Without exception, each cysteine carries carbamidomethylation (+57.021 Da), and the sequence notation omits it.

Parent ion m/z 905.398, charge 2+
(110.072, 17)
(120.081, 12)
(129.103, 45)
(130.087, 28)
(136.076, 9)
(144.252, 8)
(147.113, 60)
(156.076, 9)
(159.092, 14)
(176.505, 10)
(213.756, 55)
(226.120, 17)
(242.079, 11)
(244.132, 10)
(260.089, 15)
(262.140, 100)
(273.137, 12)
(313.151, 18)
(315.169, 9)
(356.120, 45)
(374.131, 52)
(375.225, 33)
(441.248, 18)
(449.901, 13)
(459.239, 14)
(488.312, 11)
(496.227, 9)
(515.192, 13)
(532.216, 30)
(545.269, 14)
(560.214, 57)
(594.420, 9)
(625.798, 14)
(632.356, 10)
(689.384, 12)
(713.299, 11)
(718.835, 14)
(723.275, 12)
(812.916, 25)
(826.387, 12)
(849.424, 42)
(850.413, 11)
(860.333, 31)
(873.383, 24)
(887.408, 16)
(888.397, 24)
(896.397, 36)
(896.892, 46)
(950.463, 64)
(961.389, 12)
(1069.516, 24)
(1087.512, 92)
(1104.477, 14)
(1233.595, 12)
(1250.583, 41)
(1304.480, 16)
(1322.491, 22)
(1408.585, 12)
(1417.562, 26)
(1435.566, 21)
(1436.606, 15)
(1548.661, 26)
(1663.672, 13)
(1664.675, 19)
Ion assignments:
147.11,y1+ +K
262.14,y2+ +D
375.23,y3+ +I
488.31,y4+ +L
632.36,y6+ +GS
689.38,y7+ +G
849.42,y8+ +C
950.46,y9+ +T
1087.51,y10+ +H
1250.58,y11+ +Y
625.80,y11++
718.84,y12++ +W
260.09,b3+ +[+27.9949]-SGS
374.13,b4+ +N
560.21,b5+ +W
723.28,b6+ +Y
860.33,b7+ +H
961.39,b8+ +T
1322.49,b12+
1435.57,b13+ +L
1548.66,b14+ +I
1663.67,b15+ +D
129.10,y1-H2O+
130.09,y1-NH3+
244.13,y2-H2O+
1069.52,y10-H2O+
242.08,b3-H2O+
356.12,b4-H2O+
1304.48,b12-H2O+
1417.56,b13-H2O+
532.22,a5+
896.40,precursor-H2O++
896.89,precursor-NH3++
315.17,internal GGSL
110.07,Imm-H
136.08,Imm-Y
159.09,Imm-W
1664.68,b15+ isotope
Proposed sequence: [+27.9949]-SGSNWYHTCGGSLIDK
Estimated confidence: 75%
Runners-up: SGS[+27.9949]NWYHTCGGSLIDK (5%); S[+27.9949]GSNWYHTCGGSLIDK (5%)
Localization is not certain.
Protein match: pancreatic elastase II (ela2l, Q7SZ51)
Measured neutral mass: 1808.781 Da

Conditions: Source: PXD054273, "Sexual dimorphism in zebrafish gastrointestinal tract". The sample comes from Danio rerio. Conditions of this sample: material: gastrointestinal tract. Protein digestion was performed with trypsin. Spectra were recorded on Q Exactive HF using HCD fragmentation.